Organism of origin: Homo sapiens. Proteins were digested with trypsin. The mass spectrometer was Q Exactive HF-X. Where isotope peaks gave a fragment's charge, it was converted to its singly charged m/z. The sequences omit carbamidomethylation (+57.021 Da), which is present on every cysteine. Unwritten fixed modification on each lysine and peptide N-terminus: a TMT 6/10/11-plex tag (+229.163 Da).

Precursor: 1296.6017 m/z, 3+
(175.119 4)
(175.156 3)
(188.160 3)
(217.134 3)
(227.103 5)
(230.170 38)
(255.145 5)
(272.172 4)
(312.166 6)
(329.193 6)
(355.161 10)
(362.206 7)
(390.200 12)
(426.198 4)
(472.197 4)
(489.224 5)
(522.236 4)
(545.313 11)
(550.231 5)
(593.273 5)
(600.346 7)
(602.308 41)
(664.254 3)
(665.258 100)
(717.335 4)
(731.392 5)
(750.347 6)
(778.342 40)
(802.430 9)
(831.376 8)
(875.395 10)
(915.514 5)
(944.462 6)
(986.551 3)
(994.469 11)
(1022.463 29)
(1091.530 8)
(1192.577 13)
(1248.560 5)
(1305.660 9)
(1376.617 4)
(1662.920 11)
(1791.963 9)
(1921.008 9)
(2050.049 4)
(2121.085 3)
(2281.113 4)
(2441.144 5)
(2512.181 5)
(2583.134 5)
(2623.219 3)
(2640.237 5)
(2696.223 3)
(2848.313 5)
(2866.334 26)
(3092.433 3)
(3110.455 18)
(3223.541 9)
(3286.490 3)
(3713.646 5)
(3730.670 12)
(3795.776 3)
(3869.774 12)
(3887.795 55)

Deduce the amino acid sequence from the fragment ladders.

For precursor m/z 1296.6017 and charge 3+: neutral mass 3886.783 Da.

From a start of water plus a proton (19.018), the y ions read from the C-terminal end:
y1 175.119: +156.101 = R
y2 272.172: +97.053 = P
y3 329.193: +57.021 = G
y4 489.224: +160.031 = C(+57.02)
y5 602.308: +113.084 = L/I
y6 717.335: +115.027 = D
y7 831.376: +114.041 = N
y8 944.462: +113.086 = L/I
y9 1091.530: +147.068 = F
y10 1192.577: +101.047 = T
y11 1305.660: +113.083 = L/I
y12 1662.920: +357.260 = K(+229.16)
y13 1791.963: +129.043 = E
y14 1921.008: +129.045 = E
y15 2050.049: +129.041 = E
y16 2121.085: +71.036 = A
y17 2281.113: +160.028 = C(+57.02)
y18 2441.144: +160.031 = C(+57.02)
y19 2512.181: +71.037 = A
y20 2640.237: +128.056 = Q
y22 2866.334: +226.097 = a mass that would fit E + P
y24 3110.455: +244.121 = a mass that would fit F + P, or L/I + M
y25 3223.541: +113.086 = L/I
MH+ minus the last y ion: 664.25 = a gap, left open

b series, read from the N-terminus, beginning at a proton (1.007):
b1 390.200: +389.193 = C(+57.02) with the terminal +229.16
b2 550.231: +160.031 = C(+57.02)
b3 665.258: +115.027 = D
b4 778.342: +113.084 = L/I
b5 875.395: +97.053 = P
b6 1022.463: +147.068 = F
b8 1248.560: +226.097 = a mass that would fit E + P
b9 1376.617: +128.057 = Q
b 2583.134: +1206.517 = a gap, left open
b 2696.223: +113.089 = L/I
b 3286.490: +590.267 = a gap, left open

Sequence with mass gaps: CCDLPF[226.097]QACCAEEEKLTFLNDLCGPR. L = Leu or Ile.

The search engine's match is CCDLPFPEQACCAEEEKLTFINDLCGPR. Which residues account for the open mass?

The gap of 226.097 is PE, calculated 226.095.
Total: 3886.786 Da calculated, 3886.783 Da from the precursor.

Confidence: 0.99
Explained peaks:
y1+ 175.12
internal PE 227.10
whole tag 230.17
y2-NH3+ 255.15
y2+ 272.17
y3-NH3+ 312.17
y3+ 329.19
internal PEQ 355.16
a1+ 362.21
b1+ 390.20
internal PEQA 426.20
y4-NH3+ 472.20
y4+ 489.22
a2+ 522.24
b2+ 550.23
y5+ 602.31
b3+ 665.26
y6+ 717.34
a4+ 750.35
b4+ 778.34
y7+ 831.38
b5+ 875.40
y8+ 944.46
a6+ 994.47
b6+ 1022.46
y9+ 1091.53
y10+ 1192.58
b8+ 1248.56
y11+ 1305.66
b9+ 1376.62
y12+ 1662.92
y13+ 1791.96
y14+ 1921.01
y15+ 2050.05
y16+ 2121.09
y17+ 2281.11
y18+ 2441.14
y19+ 2512.18
b17+ 2583.13
y20-NH3+ 2623.22
y20+ 2640.24
b18+ 2696.22
y22-H2O+ 2848.31
y22+ 2866.33
y24-H2O+ 3092.43
y24+ 3110.46
y25+ 3223.54
b23+ 3286.49
prec+ 3887.80